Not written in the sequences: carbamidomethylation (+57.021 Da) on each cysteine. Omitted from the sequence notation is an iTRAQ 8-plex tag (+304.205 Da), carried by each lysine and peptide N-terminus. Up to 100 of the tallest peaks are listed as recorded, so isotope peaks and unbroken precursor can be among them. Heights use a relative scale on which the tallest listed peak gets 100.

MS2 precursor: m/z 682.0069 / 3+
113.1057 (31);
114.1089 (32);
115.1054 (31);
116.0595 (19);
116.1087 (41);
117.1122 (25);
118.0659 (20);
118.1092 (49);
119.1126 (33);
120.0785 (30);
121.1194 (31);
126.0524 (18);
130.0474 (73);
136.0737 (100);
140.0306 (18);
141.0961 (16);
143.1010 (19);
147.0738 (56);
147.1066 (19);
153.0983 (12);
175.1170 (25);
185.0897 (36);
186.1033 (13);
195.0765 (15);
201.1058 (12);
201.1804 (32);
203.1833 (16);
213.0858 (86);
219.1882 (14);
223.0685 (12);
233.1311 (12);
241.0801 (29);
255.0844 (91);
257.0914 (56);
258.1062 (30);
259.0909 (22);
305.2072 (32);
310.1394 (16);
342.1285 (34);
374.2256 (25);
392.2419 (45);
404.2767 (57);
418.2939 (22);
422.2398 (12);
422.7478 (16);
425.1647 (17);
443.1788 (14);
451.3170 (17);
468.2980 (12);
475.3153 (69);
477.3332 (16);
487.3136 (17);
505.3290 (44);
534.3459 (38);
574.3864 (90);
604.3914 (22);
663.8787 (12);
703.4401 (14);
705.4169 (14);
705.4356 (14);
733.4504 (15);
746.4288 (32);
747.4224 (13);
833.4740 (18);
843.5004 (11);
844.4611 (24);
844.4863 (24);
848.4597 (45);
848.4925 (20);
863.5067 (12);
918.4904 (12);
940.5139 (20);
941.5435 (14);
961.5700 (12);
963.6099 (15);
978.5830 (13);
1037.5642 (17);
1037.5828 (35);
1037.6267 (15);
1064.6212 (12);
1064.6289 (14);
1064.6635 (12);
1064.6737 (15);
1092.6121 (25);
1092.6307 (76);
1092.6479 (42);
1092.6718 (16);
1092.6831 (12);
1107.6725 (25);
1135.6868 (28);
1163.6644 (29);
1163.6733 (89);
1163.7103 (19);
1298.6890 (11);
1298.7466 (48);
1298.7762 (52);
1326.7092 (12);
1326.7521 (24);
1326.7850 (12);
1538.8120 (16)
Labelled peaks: imm. Y 136.0737, b2 574.3864, b7 1163.6733, b6 1092.6307, y1-NH3 130.0474, y1 147.0738, reporter 118.1092, a8 1298.7466, reporter 116.1087, int PDE 342.1285, reporter 119.1126, reporter 114.1089, reporter 115.1054, reporter 121.1194, reporter 113.1057, y2-H2O 258.1062, reporter 117.1122, b8 1326.7521, y2-NH3 259.0909, b1 418.2939, b4-NH3 833.4740, b10 1538.8120, b5 963.6099, int PDET 443.1788, b3 703.4401, b8(2+) 663.8787
Best hit: IREFLEAYPDETEQ - 99%
Monoisotopic mass: 2043.0104 Da
Share of listed intensity explained: 37%
Bond coverage: 9 of 13
Observed mass: 2042.999 Da

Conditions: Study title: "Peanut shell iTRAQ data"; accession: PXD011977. Species of origin: Arachis hypogaea. Recorded for this sample: run type: fraction series; material: shell; extract: high-pH reversed-phase peptide fraction; itraq channels: mixed treatment conditions. Protease: trypsin. Instrument used: TripleTOF 5600.